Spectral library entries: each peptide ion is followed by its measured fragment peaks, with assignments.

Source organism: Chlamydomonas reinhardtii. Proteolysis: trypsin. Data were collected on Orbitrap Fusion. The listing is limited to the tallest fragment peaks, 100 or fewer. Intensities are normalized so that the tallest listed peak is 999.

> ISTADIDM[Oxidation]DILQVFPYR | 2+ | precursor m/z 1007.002
<pre>
	(175.118, 103) y1
	(284.160, 300) b3-H2O
	(288.118, 296) TAD internal
	(357.144, 93)
	(375.152, 81) STAD internal
	(418.208, 103) y3-NH3
	(435.234, 999) y3
	(452.214, 72)
	(488.233, 238) b5
	(582.300, 881) y4
	(681.367, 345) y5
	(809.427, 264) y6
	(832.172, 81)
	(845.021, 78)
	(849.100, 78)
	(863.247, 102)
	(899.973, 88)
	(922.505, 458) y7
	(933.964, 87)
	(959.271, 100)
	(978.409, 84) b9
	(1035.600, 219) y8
	(1150.621, 117) y9
	(1151.611, 88)
	(1153.864, 88)
	(1233.662, 256) y10-CH4SO
	(1348.687, 461) y11-CH4SO
	(1412.682, 357) y11
	(1461.762, 117) y12-CH4SO
	(1526.769, 124)
	(1576.776, 110)
	(1577.803, 140)
	(1641.813, 97)
</pre>
Estimated confidence: near certain

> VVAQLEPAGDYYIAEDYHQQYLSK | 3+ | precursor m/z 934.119
<pre>
	(199.144, 715) b2
	(200.103, 689) AQ internal
	(234.144, 185) y2
	(244.093, 150) AGD internal
	(299.171, 174) VAQ internal
	(341.145, 488) PAGD internal
	(398.237, 148) b4
	(452.180, 141)
	(504.210, 123) PAGDY internal
	(510.288, 145) y4
	(511.318, 122) b5
	(667.260, 135)
	(668.280, 129)
	(1066.523, 231) y8
	(1080.993, 999) y18^2+
	(1181.565, 177) y9
	(1310.591, 162) y10
	(1311.625, 172)
	(1381.641, 825) y11
	(1494.714, 460) y12
	(1657.811, 161) y13
</pre>
Estimated confidence: near certain